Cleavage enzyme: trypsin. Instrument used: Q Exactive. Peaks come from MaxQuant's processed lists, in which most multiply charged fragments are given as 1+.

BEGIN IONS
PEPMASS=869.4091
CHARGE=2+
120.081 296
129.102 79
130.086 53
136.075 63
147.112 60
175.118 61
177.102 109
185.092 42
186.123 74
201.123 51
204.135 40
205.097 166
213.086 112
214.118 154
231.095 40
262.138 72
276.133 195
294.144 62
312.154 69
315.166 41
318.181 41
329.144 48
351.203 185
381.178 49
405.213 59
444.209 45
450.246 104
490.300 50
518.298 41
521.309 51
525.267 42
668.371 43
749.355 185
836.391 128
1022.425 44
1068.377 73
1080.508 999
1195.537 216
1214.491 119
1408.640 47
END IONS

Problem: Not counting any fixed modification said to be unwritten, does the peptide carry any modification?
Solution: Nope.

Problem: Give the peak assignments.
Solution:
175.118,y1
450.246,y3
749.355,y6
836.391,y7
1080.508,y9
1195.537,y10
1408.640,y12
231.095,b2
444.209,b4
213.086,b2-18
312.154,b3-18
525.267,b5-18
185.092,int(SP)
186.123,int(VN-28)
201.123,int(TV)
214.118,int(VN)
276.133,int(QF)
315.166,int(TVN)
329.144,int(NVD)
120.081,Imm-F

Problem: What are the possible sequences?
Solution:
- ETVNVDPFSPSDQFR: 0.99

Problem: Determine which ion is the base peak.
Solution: m/z 1080.508 is due to y9, that is, the last 9 residues (PFSPSDQFR), charge 1+.

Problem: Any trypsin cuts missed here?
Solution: No, none.

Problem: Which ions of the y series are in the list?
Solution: y1, y3, y6, y7, y9, y10 and y12.

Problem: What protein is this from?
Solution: Protein transport protein sec16 (Sec16a, A0A8I5ZTA3), residues 481 to 495.